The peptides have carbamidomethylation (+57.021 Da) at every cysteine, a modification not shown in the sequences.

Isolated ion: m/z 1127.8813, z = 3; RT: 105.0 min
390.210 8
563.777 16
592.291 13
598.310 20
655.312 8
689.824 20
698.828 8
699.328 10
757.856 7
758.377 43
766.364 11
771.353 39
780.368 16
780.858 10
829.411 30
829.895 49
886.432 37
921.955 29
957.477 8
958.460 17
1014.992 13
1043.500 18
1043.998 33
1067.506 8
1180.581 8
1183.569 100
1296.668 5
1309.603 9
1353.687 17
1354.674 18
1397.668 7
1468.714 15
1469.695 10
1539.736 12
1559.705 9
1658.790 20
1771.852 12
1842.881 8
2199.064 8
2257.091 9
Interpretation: [Gln->pyro-Glu]-QHLHVPEQDIESYVLAADGLGPAEAPAAEASGR (very high)
Chemical formula: C147H225N41O51 | Explained intensity: 90% | Cleavages seen: 18 of 32 | From protein: Ras-responsive element-binding protein 1 (RREB1, Q92766) | Species: Homo sapiens | Neutral mass: 3380.622 Da | Residues the ladder does not order: Q1-V5, P6-D9, P22-A23, P26-E29, A30-R33
What each peak is:
y(4)+: 390.21
y(12)++: 563.78
y(13)++: 592.29
b(5)+: 598.31
b(11)++: 655.31
b(12)-H2O++: 689.82
b(12)++: 698.83
b(12)++ 13C: 699.33
y(8)+: 758.38
b(13)-H2O++: 771.35
b(13)++: 780.37
y(9)+: 829.41
b(14)++: 829.90
b(15)++: 886.43
b(16)++: 921.96
b(17)++: 957.48
y(10)+: 958.46
b(18)++: 1014.99
b(19)++: 1043.50
b(19)++ 13C: 1044.00
b(9)+: 1067.51
b(10)+: 1180.58
y(13)+: 1183.57
y(14)+: 1296.67
b(11)+: 1309.60
y(15)+: 1353.69
y(16)+: 1468.71
y(17)+: 1539.74
b(13)+: 1559.71
b(14)+: 1658.79
b(15)+: 1771.85
b(16)+: 1842.88
b(20)+: 2199.06

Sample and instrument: The sample under study is from Homo sapiens. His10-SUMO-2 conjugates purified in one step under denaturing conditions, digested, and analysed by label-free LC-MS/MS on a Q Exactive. The proteins had been digested by trypsin. Fragmentation was done with HCD.